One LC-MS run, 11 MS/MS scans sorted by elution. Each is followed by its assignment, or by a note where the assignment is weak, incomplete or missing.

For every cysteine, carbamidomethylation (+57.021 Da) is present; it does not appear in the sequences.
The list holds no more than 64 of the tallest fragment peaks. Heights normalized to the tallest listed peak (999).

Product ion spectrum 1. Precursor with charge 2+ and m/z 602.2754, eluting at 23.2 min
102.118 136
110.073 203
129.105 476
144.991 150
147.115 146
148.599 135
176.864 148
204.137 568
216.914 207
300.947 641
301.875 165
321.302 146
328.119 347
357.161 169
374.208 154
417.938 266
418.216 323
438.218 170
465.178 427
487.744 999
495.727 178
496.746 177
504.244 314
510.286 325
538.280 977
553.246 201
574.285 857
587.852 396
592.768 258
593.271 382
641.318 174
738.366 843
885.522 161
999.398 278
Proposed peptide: no reliable match

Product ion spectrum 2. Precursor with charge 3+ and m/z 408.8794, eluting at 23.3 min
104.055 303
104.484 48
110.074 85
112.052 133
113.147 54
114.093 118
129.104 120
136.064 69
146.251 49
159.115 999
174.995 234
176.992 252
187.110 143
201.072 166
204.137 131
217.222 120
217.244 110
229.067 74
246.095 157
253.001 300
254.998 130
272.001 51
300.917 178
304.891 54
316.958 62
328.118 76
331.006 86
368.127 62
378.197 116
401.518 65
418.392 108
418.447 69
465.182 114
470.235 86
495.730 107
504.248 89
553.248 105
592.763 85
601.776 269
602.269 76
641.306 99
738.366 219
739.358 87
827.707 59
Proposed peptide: unidentified

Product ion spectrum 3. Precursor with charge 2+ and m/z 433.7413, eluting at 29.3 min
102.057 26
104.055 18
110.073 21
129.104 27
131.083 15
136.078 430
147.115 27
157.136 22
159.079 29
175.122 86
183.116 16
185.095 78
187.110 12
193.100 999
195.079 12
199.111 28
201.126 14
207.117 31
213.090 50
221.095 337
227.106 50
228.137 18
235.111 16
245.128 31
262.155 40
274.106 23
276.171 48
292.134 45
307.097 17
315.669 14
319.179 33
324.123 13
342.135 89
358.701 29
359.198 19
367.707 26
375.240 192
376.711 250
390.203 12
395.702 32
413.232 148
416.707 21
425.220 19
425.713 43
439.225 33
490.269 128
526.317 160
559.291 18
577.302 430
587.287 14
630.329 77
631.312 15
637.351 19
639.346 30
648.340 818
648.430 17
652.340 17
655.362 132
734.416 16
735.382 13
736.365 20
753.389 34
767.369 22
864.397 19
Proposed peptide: no peptide assigned

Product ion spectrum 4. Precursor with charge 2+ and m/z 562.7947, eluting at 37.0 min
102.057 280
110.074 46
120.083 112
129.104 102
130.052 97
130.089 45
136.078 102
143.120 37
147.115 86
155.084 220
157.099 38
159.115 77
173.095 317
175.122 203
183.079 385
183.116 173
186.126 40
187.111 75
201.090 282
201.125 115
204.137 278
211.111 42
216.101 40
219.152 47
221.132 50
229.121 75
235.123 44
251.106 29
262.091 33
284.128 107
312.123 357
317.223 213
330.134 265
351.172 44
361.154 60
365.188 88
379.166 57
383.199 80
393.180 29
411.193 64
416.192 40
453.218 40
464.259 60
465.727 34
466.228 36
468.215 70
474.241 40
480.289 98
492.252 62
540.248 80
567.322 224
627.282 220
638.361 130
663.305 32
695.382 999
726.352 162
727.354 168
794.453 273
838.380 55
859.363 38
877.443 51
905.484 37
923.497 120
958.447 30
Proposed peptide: not identified

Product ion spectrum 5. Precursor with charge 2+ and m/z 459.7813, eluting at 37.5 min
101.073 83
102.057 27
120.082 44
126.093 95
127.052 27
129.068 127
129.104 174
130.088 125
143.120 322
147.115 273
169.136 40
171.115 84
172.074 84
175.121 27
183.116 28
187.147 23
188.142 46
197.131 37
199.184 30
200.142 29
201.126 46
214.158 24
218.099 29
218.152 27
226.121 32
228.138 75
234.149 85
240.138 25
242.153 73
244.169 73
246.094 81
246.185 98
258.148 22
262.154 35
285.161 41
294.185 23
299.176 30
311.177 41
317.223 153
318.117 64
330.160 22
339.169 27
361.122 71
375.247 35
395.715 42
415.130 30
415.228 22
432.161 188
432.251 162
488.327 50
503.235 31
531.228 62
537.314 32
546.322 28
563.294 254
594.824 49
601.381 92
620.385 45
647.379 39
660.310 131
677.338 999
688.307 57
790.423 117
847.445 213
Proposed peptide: NLAFQVVK [30%]
Peak assignments:
147.115: y1
246.185: y2
620.385: y5
228.138: b2
299.176: b3
129.104: y1-H2O
130.088: y1-NH3
200.142: a2
101.073: Imm-Q
120.082: Imm-F
Another precursor seems to contribute: AGINMDAVK/2 at m/z 459.75, with b2 129.068, b3 242.153, y3 317.223, y4 432.251, y5 563.294, y6 677.338, y7 790.423, y8 847.445

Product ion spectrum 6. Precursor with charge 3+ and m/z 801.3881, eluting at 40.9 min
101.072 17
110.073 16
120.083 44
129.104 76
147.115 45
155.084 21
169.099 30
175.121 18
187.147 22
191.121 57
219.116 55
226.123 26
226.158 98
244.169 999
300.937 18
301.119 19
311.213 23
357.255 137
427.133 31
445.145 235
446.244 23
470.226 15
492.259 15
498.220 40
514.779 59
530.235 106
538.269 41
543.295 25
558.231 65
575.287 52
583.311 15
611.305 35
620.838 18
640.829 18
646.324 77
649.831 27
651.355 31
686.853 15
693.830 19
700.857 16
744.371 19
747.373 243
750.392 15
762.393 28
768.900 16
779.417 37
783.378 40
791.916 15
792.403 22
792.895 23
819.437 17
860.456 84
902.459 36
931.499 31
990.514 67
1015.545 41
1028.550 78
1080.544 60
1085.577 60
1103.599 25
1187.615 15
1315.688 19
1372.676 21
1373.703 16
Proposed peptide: no peptide assigned

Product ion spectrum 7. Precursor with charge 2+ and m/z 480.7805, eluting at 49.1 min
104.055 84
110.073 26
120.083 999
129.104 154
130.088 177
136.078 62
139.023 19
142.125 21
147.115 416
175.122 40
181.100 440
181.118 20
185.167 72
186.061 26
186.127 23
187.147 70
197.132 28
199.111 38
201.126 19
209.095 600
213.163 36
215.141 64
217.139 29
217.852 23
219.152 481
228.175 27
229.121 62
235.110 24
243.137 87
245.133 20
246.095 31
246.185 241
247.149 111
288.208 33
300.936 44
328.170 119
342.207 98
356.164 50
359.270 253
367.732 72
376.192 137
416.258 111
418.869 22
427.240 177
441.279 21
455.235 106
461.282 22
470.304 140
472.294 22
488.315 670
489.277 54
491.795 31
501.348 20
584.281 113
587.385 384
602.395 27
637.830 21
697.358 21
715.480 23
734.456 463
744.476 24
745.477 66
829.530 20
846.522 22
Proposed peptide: EPFVELVK [99%]
Matched intensity: 79%
Peak assignments:
147.115: y1
246.185: y2
359.270: y3
488.315: y4
587.385: y5
734.456: y6
367.732: y6 2+
416.258: y7 2+
129.104: y1-H2O
130.088: y1-NH3
228.175: y2-H2O
470.304: y4-H2O
209.095: b2-H2O
356.164: b3-H2O
455.235: b4-H2O
584.281: b5-H2O
199.111: a2
185.167: internal LV-CO
201.126: internal VE-CO
213.163: internal LV
215.141: internal EL-CO
217.139: internal PF-CO
219.152: internal FV-CO
229.121: internal VE
243.137: internal EL
245.133: internal PF
247.149: internal FV
342.207: internal VEL
376.192: internal FVE
441.279: internal VELV
489.277: internal FVEL
120.083: Imm-F

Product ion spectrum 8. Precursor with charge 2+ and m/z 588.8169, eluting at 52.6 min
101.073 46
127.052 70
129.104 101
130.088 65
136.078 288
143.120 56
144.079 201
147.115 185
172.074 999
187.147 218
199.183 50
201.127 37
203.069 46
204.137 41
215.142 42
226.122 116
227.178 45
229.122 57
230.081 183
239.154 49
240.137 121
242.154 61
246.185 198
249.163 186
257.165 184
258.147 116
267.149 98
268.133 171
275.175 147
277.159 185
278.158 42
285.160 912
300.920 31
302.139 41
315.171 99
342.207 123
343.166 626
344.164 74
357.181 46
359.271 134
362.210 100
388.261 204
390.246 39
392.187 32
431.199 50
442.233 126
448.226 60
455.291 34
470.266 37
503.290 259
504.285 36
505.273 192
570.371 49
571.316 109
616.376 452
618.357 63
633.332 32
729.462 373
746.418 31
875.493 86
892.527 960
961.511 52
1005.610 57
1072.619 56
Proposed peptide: SDVAQWVIMK [35%]
Peak assignments:
147.115: y1
278.158: y2
875.493: y7
203.069: b2
302.139: b3
129.104: y1-H2O
130.088: y1-NH3
101.073: Imm-Q
Another precursor seems to contribute: NGIYIIDLQK/2 at m/z 588.84, with b2 172.074, y2 275.175, b3 285.160, y3 388.261, b4 448.226, y4 503.290, y5 616.376, y6 729.462, y7 892.527, y8 1005.610

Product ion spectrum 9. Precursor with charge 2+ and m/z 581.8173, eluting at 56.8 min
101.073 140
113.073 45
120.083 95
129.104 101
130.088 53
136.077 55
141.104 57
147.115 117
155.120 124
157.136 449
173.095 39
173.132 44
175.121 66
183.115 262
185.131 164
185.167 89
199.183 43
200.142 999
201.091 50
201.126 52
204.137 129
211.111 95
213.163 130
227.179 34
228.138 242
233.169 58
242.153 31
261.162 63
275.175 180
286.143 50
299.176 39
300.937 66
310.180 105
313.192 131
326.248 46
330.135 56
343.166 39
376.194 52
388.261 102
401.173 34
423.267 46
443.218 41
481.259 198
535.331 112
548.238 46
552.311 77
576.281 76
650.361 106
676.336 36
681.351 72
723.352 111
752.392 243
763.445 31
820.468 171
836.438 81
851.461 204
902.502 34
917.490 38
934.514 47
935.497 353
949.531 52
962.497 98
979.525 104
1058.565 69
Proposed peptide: VENGLFENLK [90%]
Matched intensity: 13%
Peak assignments:
147.115: y1
650.361: y5
763.445: y6
820.468: y7
934.514: y8
343.166: b3
129.104: y1-H2O
130.088: y1-NH3
917.490: y8-NH3
211.111: b2-H2O
201.126: a2
120.083: Imm-F

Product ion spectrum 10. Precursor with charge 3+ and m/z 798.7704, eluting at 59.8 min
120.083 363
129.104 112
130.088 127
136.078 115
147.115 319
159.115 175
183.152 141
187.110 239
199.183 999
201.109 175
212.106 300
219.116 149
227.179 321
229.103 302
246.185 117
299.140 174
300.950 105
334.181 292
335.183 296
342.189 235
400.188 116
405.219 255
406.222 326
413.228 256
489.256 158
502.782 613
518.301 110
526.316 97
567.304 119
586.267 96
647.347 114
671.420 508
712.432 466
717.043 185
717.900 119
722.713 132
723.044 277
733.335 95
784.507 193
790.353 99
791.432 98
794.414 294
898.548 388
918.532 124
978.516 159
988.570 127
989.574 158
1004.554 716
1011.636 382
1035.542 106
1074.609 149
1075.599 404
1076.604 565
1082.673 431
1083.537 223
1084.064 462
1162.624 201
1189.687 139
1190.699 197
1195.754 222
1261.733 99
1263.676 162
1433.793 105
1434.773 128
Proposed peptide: not identified

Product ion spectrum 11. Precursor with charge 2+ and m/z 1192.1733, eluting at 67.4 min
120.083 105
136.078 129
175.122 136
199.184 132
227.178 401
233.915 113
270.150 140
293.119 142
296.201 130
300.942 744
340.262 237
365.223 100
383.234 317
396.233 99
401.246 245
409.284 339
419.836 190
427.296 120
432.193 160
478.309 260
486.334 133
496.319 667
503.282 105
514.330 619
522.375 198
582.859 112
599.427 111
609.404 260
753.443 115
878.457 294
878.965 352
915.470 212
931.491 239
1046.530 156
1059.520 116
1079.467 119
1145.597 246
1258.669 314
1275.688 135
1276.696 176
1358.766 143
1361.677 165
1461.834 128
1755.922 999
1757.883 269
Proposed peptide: no reliable match

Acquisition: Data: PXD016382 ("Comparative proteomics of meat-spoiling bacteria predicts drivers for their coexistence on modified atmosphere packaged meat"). Experimental condition: material: bacterial cells; medium: meat simulation medium; time: exponential growth phase. enzyme=trypsin. Instrument = Q Exactive HF-X; fragmentation = HCD.